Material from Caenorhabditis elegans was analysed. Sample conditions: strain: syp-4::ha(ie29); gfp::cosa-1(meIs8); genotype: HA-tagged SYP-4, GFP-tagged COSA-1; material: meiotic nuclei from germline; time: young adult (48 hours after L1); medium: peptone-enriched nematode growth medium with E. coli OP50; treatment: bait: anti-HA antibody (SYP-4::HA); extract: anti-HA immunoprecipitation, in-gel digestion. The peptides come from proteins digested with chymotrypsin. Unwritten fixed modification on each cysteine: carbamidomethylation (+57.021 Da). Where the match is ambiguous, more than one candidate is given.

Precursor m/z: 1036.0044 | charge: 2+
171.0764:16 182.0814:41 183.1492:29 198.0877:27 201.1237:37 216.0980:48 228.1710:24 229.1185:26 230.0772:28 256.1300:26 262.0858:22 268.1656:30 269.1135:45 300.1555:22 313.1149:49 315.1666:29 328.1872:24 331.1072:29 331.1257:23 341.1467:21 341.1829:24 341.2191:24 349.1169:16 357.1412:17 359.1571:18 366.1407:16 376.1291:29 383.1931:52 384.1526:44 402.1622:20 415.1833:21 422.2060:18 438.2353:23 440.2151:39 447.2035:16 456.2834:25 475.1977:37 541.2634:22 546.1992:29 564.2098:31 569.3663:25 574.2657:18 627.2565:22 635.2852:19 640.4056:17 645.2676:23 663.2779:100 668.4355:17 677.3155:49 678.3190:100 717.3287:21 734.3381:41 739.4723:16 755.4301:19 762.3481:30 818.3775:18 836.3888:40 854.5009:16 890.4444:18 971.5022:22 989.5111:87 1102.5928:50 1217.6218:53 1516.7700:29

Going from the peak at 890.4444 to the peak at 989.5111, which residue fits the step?
The spacing comes out at 99.0667. That corresponds to valine (V), residue mass 99.0684.

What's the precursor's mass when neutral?
With 1.00728 as the proton mass, (m/z − 1.00728) × 2 = 2069.994 Da.

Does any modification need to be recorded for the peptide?
Modifications to report: none.

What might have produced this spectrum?
STCTNVVKVIDLADNTASY
Chance of being right: 99%
Lower-ranked matches: none found

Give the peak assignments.
171.08: b2-H2O | 182.08: y1 | 269.11: y2 | 300.16: internal DLA | 313.11: internal DNT-H2O | 315.17: internal TNV | 328.19: internal VID | 331.11: b3-H2O | 331.13: internal DNT | 349.12: b3 | 376.13: internal CTN | 402.16: internal ADNT | 415.18: internal DLAD | 456.28: internal KVID | 475.20: internal CTNV | 546.20: b5-H2O | 564.21: b5 | 635.29: a6 | 645.27: b6-H2O | 663.28: b6 | 762.35: b7 | 890.44: b8 | 971.50: b9-H2O | 989.51: b9 | 1102.59: b10 | 1217.62: b11 | 1516.77: b14

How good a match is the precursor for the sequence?
Calc. m/z 1036.0042, error +0.2 ppm.